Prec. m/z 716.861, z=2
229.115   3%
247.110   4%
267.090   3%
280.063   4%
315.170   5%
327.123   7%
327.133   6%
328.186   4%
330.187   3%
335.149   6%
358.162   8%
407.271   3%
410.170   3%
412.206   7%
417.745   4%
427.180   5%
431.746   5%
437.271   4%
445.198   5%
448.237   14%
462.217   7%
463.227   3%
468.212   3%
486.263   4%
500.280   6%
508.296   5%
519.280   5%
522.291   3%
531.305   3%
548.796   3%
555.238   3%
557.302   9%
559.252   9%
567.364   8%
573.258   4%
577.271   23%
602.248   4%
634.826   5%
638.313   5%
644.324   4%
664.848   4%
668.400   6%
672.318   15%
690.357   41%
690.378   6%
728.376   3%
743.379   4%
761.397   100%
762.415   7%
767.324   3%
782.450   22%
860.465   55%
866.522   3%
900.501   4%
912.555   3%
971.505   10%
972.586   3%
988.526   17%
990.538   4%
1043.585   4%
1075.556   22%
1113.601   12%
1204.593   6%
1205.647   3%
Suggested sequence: DLESQVALELC(cam)R
P(correct): 0.99
Modifications: carbamidomethylation on C11
Molecular formula: C59H101N17O22S
Intensity explained: 60%
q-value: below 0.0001
Stretches of unproven order: D1-L2, C11-R12
Assigned peaks:
761.397  y6
860.465  y7
690.357  y5
577.271  y4
1075.556  y9
988.526  y8
672.318  b6
448.237  y3
971.505  y8-NH3
358.162  b3
335.149  y2
1204.593  y10
445.198  b4
427.180  b4-H2O
743.379  y6-H2O
644.324  a6
573.258  b5
229.115  b2
555.238  b5-H2O

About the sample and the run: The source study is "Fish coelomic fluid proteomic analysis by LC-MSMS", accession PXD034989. Protein cleavage by trypsin. Acquisition was done on timsTOF Pro.